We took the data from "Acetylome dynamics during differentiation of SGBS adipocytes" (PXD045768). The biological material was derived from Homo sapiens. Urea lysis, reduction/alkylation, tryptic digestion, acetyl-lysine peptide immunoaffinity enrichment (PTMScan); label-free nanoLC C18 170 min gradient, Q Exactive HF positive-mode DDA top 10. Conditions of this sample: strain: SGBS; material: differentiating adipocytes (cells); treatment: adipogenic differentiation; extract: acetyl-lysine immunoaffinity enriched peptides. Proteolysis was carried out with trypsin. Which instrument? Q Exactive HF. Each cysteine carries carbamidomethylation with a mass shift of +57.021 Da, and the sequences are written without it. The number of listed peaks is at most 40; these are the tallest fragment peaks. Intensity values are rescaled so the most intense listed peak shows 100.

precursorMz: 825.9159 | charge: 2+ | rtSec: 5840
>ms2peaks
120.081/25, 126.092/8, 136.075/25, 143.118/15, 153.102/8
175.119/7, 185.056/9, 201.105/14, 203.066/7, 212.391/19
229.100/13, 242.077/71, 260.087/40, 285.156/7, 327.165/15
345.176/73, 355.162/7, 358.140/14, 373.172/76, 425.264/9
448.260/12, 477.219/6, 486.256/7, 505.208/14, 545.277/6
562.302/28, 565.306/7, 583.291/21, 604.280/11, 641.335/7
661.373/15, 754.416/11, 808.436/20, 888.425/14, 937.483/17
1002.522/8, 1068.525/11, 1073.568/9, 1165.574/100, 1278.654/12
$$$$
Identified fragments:
ion	m/z
imm. F	120.081
imm. K(ac)-NH3	126.092
imm. K(ac)	143.118
b2-H2O	185.056
internal PM-CO	201.105
b2	203.066
internal PM	229.100
b3-H2O	242.077
b3	260.087
internal NK[+42.0106]	285.156
a4	345.176
b4-H2O	355.162
internal PME	358.140
b4	373.172
y3	448.260
b5	486.256
internal PMEF	505.208
y4-NH3	545.277
y4	562.302
y9++	583.291
internal PMEFV	604.280
y5	661.373
y6	808.436
y7	937.483
y8	1068.525
y9	1165.574
y10	1278.654
Shortlist:
#1 DSGIIPMEFVNK[+42.0106]MK [0.95]
#2 DSGIIPMEFVNKMK[+42.0106] [0.05]
PTMs: acetylation on K12
Chemical formula: C73H119N17O22S2
Monoisotopic mass: 1649.8157 Da
Explained intensity: 82%
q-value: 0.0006
Protein match: ATP-citrate synthase (ACLY, P53396)
Protein's organism: Homo sapiens
Cleavage: one end was not made by the enzyme